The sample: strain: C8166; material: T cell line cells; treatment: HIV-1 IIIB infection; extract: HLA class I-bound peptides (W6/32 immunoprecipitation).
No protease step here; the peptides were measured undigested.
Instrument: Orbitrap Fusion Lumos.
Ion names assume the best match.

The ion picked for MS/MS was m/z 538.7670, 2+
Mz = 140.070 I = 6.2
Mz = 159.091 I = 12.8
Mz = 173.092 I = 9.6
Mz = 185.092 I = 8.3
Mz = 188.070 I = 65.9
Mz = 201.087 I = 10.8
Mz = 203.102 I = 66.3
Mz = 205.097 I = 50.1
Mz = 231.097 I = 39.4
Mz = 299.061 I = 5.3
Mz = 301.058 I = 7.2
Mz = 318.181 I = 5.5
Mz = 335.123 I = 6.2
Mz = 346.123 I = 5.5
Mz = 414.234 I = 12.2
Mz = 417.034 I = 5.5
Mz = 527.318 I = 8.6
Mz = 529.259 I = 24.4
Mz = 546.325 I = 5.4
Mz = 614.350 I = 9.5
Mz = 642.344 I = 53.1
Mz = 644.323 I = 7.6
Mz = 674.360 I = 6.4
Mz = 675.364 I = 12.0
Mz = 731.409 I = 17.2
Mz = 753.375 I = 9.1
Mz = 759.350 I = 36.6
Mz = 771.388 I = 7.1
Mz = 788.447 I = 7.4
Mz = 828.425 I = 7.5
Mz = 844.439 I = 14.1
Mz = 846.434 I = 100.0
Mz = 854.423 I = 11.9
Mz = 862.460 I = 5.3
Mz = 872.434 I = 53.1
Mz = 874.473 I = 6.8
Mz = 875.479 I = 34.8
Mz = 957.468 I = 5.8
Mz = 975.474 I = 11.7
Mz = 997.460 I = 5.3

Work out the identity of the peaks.
imm. W: 159.091
a2: 203.102
y1: 205.097
b2: 231.097
y2: 318.181
b3: 346.123
internal DGKL: 414.234
b6: 644.323
y6: 731.409
b7: 759.350
y7-H2O: 828.425
a8: 844.439
y7: 846.434
b8-H2O: 854.423
b8: 872.434
y8-H2O: 957.468
y8: 975.474

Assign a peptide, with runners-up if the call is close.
{"TEDGKLDIW": 0.99}